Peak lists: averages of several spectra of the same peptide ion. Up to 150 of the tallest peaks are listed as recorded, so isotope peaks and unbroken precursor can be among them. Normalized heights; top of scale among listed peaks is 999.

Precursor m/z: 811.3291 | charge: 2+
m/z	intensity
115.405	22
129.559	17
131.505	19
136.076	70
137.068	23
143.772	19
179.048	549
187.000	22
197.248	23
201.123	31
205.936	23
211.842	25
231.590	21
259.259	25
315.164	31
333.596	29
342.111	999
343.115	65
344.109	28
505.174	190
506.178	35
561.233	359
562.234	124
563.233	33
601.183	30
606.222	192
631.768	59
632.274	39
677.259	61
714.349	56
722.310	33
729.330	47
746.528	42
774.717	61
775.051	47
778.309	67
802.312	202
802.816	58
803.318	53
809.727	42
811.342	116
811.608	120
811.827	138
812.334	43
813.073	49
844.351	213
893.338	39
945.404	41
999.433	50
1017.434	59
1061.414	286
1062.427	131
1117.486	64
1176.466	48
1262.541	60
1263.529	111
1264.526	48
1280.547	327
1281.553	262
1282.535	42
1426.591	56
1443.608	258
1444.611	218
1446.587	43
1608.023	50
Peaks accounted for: 136.076: immonium Y, 179.048: y1, 201.123: b2, 315.164: b3, 342.111: y2, 343.115: y2 iso1, 505.174: y3, 506.178: y3 iso1, 561.233: b5, 562.234: b5 iso1, 563.233: b5 iso2, 606.222: y4, 677.259: y5, 729.330: b7, 778.309: y6, 844.351: b8, 893.338: y7, 945.404: b9, 1061.414: y9, 1062.427: y9 iso1, 1117.486: b11, 1262.541: b12-H2O, 1263.529: b12-NH3, 1264.526: b12-NH3 iso1, 1280.547: b12, 1281.553: b12 iso1, 1282.535: b12 iso2, 1426.591: b13-NH3, 1443.608: b13, 1444.611: b13 iso1
Rank 1: VTNMDPADTATYYC[Carbamidomethyl] (0.99)
Modified residues: carbamidomethylation on C14
Matched intensity: 74%
Bonds covered: 10 of 13

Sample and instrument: Fragmentation was carried out by HCD.